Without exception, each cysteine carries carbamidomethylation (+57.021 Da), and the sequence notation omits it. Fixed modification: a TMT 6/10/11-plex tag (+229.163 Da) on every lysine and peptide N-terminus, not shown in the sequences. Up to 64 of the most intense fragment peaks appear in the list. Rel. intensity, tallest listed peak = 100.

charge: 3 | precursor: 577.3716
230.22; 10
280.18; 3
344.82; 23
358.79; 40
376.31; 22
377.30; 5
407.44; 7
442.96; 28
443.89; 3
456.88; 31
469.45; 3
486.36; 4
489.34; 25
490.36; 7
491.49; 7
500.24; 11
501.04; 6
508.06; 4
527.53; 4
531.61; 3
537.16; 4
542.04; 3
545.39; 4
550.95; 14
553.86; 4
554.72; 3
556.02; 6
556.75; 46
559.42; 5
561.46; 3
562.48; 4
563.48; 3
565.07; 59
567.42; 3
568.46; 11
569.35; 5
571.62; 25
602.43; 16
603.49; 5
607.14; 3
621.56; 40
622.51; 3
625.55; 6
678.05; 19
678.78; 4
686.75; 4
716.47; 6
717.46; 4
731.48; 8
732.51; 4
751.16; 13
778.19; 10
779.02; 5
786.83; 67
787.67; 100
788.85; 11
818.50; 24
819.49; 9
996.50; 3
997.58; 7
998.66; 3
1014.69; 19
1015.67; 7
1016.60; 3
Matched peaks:
- y1+ +K, 376.31
- y2+ +L, 489.34
- y3+ +L, 602.43
- y4+ +E, 731.48
- y5+ +S, 818.50
- y7+ +PV, 1014.69
- y7++, 508.06
- b2+ +KE, 716.47
- b2++, 358.79
- b4++ +PV, 456.88
- b5++ +S, 500.24
- b6++ +E, 565.07
- b7++ +L, 621.56
- b8++ +L, 678.05
- y7-NH3+, 997.58
- a1+, 559.42
- p-H2O+++, 571.62
- y1+ 13C, 377.30
- y2+ 13C, 490.36
- y3+ 13C, 603.49
- y4+ 13C, 732.51
- y5+ 13C, 819.49
- y7-NH3+ 13C, 998.66
- y7+ 13C, 1015.67
Candidate sequences: {"KEPVSELLK": "confident"}
Formula: C71[13C]12H143N14[15N]3O21
Monoisotopic mass: 1729.0958 Da
Precursor mass error: -1.6 ppm
Explained intensity: 47%
Bonds covered: 6 of 8
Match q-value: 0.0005
Protein: Cathepsin D (Ctsd, P24268)
Protein positions: 64-72
Peptide ends: one end was not made by the enzyme

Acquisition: The sample comes from Rattus norvegicus. The sample: strain: Han Wistar (RjHan:WI); time: 12 weeks on diet; diet: CDAA and CSAA animals mixed in one TMT plex. Peptides were generated by digestion with trypsin. Setup: Orbitrap Fusion Lumos, CID. Fragment m/z values are accurate only to about 0.5.